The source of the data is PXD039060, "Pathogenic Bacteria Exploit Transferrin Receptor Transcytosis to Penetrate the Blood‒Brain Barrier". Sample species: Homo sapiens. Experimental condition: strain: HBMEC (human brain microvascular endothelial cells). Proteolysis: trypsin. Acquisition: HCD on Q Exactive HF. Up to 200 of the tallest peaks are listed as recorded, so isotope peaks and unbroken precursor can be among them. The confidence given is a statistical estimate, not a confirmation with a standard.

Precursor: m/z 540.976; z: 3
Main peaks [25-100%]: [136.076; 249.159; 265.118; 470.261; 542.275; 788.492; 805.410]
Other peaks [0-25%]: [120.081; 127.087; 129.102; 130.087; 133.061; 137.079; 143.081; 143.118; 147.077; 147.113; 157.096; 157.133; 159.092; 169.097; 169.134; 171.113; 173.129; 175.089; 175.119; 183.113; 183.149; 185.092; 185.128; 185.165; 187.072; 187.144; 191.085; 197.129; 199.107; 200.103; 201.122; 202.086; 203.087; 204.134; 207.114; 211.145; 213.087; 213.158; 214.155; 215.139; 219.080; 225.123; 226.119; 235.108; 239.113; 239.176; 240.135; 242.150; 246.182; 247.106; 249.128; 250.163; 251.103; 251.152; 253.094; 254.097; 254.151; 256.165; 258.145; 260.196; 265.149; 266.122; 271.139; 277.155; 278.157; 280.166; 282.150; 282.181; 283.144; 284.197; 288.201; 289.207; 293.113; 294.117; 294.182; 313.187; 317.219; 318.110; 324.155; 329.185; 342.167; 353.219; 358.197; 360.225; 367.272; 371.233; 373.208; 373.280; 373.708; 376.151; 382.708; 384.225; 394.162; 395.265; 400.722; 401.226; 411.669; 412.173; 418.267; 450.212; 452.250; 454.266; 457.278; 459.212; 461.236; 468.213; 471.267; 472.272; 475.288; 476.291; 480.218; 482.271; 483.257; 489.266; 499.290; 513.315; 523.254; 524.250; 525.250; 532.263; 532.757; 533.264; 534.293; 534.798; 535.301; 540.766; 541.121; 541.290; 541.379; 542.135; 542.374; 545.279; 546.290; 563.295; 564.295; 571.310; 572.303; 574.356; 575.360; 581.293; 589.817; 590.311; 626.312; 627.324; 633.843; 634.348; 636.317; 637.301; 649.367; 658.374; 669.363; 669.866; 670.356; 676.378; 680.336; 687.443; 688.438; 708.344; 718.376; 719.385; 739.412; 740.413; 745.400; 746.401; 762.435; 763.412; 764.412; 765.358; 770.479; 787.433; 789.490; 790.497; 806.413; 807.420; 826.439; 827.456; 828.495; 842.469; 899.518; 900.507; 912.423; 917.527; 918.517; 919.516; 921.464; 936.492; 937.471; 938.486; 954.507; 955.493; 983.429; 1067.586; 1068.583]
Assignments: 147.113 y1, 246.182 y2, 360.225 y3, 489.266 y4, 739.412 y6, 826.439 y7, 954.507 y8, 1067.586 y9, 534.293 y9(2+), 633.843 y11(2+), 669.363 y12(2+), 171.113 b2, 284.197 b3, 129.102 y1-18, 130.087 y1-17, 936.492 y8-18, 937.471 y8-17, 589.817 y10-17(2+), 143.118 a2, 534.798 y9(2+) M+1, 535.301 y9(2+) M+2, 634.348 y11(2+) M+1, 669.866 y12(2+) M+1, 740.413 y6 M+1, 1068.583 y9 M+1
Proposed sequence: VALAAQLQSIHENVK
Confidence: high, 90%
Also possible: none found
Modifications: none
Chemical formula: C71H121N21O22
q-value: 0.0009
Organism: Homo sapiens
Precursor neutral mass: 1619.906 Da
Peptide ends: one end was not made by the enzyme